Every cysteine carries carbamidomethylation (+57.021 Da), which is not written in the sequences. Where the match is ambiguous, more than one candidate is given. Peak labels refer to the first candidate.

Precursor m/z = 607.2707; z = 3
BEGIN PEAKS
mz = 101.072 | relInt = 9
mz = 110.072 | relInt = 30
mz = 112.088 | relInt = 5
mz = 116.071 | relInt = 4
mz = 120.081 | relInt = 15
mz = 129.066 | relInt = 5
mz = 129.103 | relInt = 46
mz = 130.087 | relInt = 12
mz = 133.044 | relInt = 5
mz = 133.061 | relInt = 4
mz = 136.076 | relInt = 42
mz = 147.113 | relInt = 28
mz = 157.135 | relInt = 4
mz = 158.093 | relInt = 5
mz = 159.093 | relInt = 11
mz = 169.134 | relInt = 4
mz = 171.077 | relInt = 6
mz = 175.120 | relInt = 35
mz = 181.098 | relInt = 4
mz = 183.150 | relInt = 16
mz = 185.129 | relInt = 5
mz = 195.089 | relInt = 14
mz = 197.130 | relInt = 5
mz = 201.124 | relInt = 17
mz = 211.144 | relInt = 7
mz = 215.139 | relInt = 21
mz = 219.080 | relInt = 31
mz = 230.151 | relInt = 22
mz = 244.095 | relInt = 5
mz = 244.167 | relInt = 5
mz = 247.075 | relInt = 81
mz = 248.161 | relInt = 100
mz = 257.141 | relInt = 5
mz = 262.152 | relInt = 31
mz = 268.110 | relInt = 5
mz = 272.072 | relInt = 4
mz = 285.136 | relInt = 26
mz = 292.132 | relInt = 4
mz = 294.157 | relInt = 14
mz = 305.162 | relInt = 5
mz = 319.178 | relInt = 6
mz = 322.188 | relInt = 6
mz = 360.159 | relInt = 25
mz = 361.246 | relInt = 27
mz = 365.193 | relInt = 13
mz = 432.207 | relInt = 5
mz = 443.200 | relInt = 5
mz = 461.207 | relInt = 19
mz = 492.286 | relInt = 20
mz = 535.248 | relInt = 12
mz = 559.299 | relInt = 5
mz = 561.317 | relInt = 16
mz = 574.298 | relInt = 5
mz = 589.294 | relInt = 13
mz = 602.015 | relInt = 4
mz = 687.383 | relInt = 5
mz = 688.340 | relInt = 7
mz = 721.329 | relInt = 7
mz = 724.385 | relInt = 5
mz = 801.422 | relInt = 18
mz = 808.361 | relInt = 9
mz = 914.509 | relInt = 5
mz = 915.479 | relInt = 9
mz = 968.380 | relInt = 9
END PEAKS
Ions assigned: [(175.120, "y1 +R"), (262.152, "y2 +S"), (535.248, "y5 +SAD"), (721.329, "y6 +W"), (808.361, "y7 +S"), (195.089, "b2 +GH"), (294.157, "b3 +V"), (365.193, "b4 +A"), (561.317, "b6 +PV"), (724.385, "b7 +Y"), (158.093, "y1-NH3"), (101.072, "immonium Q"), (110.072, "immonium H"), (112.088, "immonium R-NH3"), (133.044, "immonium C(cam)"), (136.076, "immonium Y"), (159.093, "immonium W")]
Plausible peptides: {"GHVAPVYQCSWSADSR": "fairly high, 90%"}
Modified residues: only the fixed ones; Calculated monoisotopic mass: 1818.8108 Da; Precursor error: -11.3 ppm; Matched intensity: 28%; Bond coverage: 10 of 15; Source protein: Ribosome assembly protein 4 (NCU00794, Q7SFT7); Organism: Neurospora crassa; Residues the ladder does not order: G1-H2, P5-V6, Q8-C9, S12-D14

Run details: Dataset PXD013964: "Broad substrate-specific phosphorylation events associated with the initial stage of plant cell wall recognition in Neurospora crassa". Species sampled: Neurospora crassa. Recorded for this sample: strain: FGSC 2489; genotype: wild type; medium: Vogel's salts, pre-grown on 2% sucrose; treatment: cellobiose; dose: 0.5%; time: 2 minute. enzyme=trypsin. The mass spectrometer used for acquisition was Q Exactive.